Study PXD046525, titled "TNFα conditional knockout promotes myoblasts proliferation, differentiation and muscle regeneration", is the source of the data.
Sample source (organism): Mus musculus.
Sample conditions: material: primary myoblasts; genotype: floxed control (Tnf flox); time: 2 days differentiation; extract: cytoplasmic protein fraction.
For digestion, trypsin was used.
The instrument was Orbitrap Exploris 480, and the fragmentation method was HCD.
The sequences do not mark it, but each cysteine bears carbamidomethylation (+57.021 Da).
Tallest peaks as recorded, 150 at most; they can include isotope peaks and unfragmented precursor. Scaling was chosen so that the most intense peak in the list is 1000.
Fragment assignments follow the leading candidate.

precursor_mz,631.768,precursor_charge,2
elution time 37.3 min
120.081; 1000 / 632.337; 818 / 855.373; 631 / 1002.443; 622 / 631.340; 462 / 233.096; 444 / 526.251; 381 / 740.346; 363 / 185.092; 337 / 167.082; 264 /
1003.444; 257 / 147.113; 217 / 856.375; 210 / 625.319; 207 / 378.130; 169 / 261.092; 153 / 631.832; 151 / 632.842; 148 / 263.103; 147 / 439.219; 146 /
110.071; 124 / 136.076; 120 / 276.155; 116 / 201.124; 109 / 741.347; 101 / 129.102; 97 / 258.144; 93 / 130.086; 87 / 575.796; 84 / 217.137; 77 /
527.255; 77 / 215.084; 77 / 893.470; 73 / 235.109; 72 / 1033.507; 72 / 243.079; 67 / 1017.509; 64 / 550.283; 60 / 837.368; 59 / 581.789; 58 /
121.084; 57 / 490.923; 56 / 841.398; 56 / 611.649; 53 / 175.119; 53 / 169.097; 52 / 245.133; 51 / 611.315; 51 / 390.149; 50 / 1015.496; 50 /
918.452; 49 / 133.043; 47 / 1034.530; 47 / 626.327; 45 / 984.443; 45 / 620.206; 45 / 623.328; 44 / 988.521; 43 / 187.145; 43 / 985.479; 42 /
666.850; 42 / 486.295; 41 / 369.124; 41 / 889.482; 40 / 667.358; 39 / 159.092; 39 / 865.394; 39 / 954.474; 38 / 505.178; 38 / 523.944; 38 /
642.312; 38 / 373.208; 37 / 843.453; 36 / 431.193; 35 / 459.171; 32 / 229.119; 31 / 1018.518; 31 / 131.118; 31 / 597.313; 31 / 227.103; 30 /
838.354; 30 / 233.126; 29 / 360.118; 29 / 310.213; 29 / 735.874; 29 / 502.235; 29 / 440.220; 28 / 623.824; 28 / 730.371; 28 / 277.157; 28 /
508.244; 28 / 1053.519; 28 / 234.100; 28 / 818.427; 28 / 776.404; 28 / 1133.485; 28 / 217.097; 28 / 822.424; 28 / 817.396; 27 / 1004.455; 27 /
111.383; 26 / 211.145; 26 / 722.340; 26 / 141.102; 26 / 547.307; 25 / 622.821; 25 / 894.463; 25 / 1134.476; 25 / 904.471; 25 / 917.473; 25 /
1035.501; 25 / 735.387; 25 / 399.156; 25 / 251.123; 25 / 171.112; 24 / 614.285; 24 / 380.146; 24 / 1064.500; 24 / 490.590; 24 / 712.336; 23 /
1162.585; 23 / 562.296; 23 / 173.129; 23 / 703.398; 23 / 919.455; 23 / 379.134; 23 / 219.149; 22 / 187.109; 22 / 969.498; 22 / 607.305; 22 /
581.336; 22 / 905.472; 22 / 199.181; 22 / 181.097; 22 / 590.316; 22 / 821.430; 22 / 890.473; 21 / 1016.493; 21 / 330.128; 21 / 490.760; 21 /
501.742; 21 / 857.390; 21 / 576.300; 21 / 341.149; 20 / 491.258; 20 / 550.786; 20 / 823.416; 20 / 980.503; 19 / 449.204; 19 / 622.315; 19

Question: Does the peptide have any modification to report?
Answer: No reportable modification.

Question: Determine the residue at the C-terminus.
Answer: Lysine (K).

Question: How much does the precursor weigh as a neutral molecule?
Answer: The neutral mass is 1261.521 Da, from (m/z − 1.00728) × 2.

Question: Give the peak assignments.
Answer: 120.081 [imm F]; 121.084 [imm F isotope]; 129.102 [y1-H2O]; 130.086 [y1-NH3]; 136.076 [imm Y]; 147.113 [y1]; 169.097 [int VS-H2O]; 187.109 [int VS]; 233.096 [a2]; 234.100 [a2 isotope]; 235.109 [int FD-CO]; 243.079 [b2-H2O]; 258.144 [y2-H2O]; 261.092 [b2]; 263.103 [int FD]; 276.155 [y2]; 277.157 [y2 isotope]; 330.128 [int DDV]; 378.130 [int FDD]; 379.134 [int FDD isotope]; 380.146 [int SYE]; 390.149 [b3-H2O]; 439.219 [y3]; 440.220 [y3 isotope]; 505.178 [b4-H2O]; 508.244 [y4-H2O]; 526.251 [y4]; 527.255 [y4 isotope]; 607.305 [y5-H2O]; 620.206 [b5-H2O]; 625.319 [y5]; 626.327 [y5 isotope]; 722.340 [y6-H2O]; 740.346 [y6]; 741.347 [y6 isotope]; 837.368 [y7-H2O]; 838.354 [y7-NH3]; 855.373 [y7]; 856.375 [y7 isotope]; 1002.443 [y8]; 1003.444 [y8 isotope]; 1004.455 [y8 2nd isotope]; 1133.485 [y9]

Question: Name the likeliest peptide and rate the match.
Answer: EMFDDVSYEK
Reliability: very strong
Runners-up: nothing close

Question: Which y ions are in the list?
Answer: y1, y2, y3, y4, y5, y6, y7, y8 and y9.